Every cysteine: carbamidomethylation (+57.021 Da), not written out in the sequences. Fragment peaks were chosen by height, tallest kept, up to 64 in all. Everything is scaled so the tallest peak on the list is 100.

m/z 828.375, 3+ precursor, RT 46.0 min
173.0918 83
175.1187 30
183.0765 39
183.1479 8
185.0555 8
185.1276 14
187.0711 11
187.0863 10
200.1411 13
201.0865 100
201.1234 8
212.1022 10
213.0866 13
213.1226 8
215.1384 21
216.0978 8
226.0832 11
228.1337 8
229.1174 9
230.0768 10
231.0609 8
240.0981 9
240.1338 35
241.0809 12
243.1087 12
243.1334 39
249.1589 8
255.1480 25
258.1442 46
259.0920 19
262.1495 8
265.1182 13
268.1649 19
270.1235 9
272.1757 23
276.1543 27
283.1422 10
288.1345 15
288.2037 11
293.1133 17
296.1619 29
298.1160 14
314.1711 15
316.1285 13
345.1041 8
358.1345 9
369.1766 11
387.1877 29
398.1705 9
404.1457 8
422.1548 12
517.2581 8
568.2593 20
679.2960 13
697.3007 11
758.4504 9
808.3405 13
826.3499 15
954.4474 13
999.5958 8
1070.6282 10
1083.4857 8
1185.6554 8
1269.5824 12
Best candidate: EALEWLDDNQSVEKEEYEEK
Match confidence: strong, 90%
Modifications: none
Formula: C107H159N25O43
Bonds covered: 9 of 19
Residues the ladder does not order: E1-A2, E4-Q10, S11-V12, Y17-E18, E19-K20
Interpreted peaks:
m/z 173.0918: a2
m/z 183.0765: b2-H2O
m/z 185.1276: int. AL
m/z 201.0865: b2
m/z 201.1234: int. LD-CO
m/z 215.1384: int. LE-CO
m/z 216.0978: int. QS
m/z 229.1174: int. LD
m/z 230.0768: int. DN
m/z 231.0609: int. DD
m/z 241.0809: int. EE-H2O
m/z 243.1087: int. NQ
m/z 243.1334: int. LE
m/z 258.1442: y2-H2O
m/z 259.0920: int. EE
m/z 265.1182: int. EY-CO
m/z 276.1543: y2
m/z 288.1345: int. EW-CO
m/z 293.1133: int. EY
m/z 296.1619: b3-H2O
m/z 298.1160: int. EW-H2O
m/z 314.1711: b3
m/z 316.1285: int. EW
m/z 345.1041: int. DDN
m/z 358.1345: int. DNQ
m/z 387.1877: y3-H2O
m/z 404.1457: int. EEY-H2O
m/z 422.1548: int. EEY
m/z 568.2593: y4
m/z 679.2960: y5-H2O
m/z 697.3007: y5
m/z 808.3405: y6-H2O
m/z 826.3499: y6
m/z 954.4474: y7
m/z 1083.4857: y8
m/z 1269.5824: y10

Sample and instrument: The enzyme used for digestion was trypsin. Fragmentation | HCD.